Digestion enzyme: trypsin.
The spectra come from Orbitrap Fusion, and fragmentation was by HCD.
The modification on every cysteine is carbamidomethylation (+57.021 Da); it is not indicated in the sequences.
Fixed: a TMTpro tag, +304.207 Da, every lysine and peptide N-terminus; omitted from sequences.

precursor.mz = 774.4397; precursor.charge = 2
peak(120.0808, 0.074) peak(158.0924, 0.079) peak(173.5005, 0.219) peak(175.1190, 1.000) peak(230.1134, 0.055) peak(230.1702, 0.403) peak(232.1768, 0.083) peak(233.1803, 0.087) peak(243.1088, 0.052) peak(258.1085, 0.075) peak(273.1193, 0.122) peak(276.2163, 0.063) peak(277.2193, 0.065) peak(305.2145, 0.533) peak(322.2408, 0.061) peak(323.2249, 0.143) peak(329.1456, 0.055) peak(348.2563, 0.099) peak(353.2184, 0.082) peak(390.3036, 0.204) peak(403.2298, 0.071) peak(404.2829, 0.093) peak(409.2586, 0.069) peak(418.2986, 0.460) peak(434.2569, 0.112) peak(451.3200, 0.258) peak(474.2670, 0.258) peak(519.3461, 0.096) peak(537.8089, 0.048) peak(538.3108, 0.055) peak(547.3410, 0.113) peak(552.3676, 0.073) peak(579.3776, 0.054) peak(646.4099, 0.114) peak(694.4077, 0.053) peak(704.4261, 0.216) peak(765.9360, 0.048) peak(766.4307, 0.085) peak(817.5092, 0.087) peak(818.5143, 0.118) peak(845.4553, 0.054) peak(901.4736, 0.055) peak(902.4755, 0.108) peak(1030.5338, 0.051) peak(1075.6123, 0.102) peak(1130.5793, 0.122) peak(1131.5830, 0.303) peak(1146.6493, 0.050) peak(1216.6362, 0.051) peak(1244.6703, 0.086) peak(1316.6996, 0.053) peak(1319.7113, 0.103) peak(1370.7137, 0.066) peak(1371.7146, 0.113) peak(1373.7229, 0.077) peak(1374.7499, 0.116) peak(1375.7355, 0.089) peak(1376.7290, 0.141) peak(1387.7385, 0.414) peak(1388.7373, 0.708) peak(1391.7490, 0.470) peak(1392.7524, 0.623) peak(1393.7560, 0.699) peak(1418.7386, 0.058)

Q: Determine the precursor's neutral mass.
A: Neutral mass: 1546.865 Da; formula: (m/z − 1.00728) × 2.

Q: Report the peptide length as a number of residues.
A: 11 residues long.

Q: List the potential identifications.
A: LTQGLQEALDR
Estimated confidence: 99%
Next best: none

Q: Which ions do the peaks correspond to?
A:
| m/z | ion |
|---|---|
| 175.1190 | y1 |
| 403.2298 | y3 |
| 474.2670 | y4 |
| 901.4736 | y8 |
| 1130.5793 | y10 |
| 418.2986 | b1 |
| 519.3461 | b2 |
| 704.4261 | b4 |
| 817.5092 | b5 |
| 158.0924 | y1-17 |
| 273.1193 | y2-17 |
| 390.3036 | a1 |
| 329.1456 | internal QEA |
| 305.2145 | whole tag |

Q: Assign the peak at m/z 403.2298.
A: That's y3 at m/z 403.2298, in other words the last 3 residues (LDR), charge 1+.

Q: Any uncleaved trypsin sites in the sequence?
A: There are none.